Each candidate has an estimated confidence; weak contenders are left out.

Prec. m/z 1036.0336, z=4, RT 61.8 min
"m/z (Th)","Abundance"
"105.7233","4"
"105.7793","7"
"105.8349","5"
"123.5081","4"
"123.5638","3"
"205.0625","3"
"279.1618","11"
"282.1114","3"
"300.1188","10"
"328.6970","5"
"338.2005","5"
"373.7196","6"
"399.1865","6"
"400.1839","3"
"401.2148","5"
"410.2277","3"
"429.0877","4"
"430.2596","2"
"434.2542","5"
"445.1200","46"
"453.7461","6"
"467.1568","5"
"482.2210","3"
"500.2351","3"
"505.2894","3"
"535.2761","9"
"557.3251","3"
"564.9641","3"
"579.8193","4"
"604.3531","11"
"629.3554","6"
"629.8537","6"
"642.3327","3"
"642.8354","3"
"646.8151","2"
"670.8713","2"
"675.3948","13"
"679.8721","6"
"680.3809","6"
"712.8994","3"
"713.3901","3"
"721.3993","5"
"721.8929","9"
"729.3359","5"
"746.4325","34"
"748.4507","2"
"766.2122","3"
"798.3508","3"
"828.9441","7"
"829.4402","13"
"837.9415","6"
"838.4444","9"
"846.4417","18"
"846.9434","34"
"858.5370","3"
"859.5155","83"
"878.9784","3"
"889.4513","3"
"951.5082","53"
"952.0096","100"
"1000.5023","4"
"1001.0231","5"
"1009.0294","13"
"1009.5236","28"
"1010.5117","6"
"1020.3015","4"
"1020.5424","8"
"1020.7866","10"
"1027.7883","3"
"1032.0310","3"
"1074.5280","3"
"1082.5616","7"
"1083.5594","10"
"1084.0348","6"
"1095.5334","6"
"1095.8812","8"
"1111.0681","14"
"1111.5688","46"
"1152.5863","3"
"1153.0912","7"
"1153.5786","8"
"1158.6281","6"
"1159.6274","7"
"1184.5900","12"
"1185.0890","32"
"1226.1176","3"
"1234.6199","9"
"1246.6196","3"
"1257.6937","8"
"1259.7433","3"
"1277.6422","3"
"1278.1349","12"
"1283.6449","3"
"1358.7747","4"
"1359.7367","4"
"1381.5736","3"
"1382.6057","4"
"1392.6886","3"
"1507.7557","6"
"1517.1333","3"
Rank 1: (itraq8)-EAVAALPSDVTTQSVM(ox)GFDPLPPVDTIYSYVRPER
ID confidence: firm
PTMs: an iTRAQ 8-plex tag on the N-terminus and oxidation on M16 | Calculated monoisotopic mass: 4140.1032 Da | Error: +0.5 ppm
What each peak is: 952.0096 y16 2+ M+1, 859.5155 b6, 951.5082 y16 2+, 846.9434 y14 2+ M+1, 746.4325 b5, 1185.0890 y20 2+ M+1, 1009.5236 y17 2+ M+1, 846.4417 y14 2+, 1111.0681 y19 2+, 1009.0294 y17 2+, 675.3948 b4, 1184.5900 y20 2+, 279.1618 y4 2+, 604.3531 b3, 300.1188 internal-PSD, 535.2761 y8 2+, 838.4444 y14-NH3 2+ M+1, 1257.6937 b10, 1082.5616 y18 2+, 1159.6274 b9 M+1, 837.9415 y14-NH3 2+, 1158.6281 b9, 399.1865 internal-PSDV, 453.7461 y7 2+, 434.2542 b1, 328.6970 y5 2+, 401.2148 y3, 467.1568 internal-M(ox)GFD, 1000.5023 y17-NH3 2+, 1358.7747 b11, 410.2277 y6 2+, 889.4513 y7-NH3, 642.8354 y10 2+ M+1, 500.2351 internal-PSDVT, 642.3327 y10 2+, 282.1114 internal-PSD-H2O, 1277.6422 y22 2+, 1283.6449 y10, 505.2894 b2, 557.3251 y4, 400.1839 internal-PSDV M+1, 1152.5863 y20-CH4SO 2+

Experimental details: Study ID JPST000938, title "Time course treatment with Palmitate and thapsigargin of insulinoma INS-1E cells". The material is from Rattus rattus. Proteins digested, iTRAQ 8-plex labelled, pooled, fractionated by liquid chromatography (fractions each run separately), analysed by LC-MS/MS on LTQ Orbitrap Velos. Sample conditions: material: INS-1E insulinoma cells; strain: INS-1E. The peptides come from proteins digested with trypsin. The fragmentation method was HCD, and the measurements were made on LTQ Orbitrap Velos.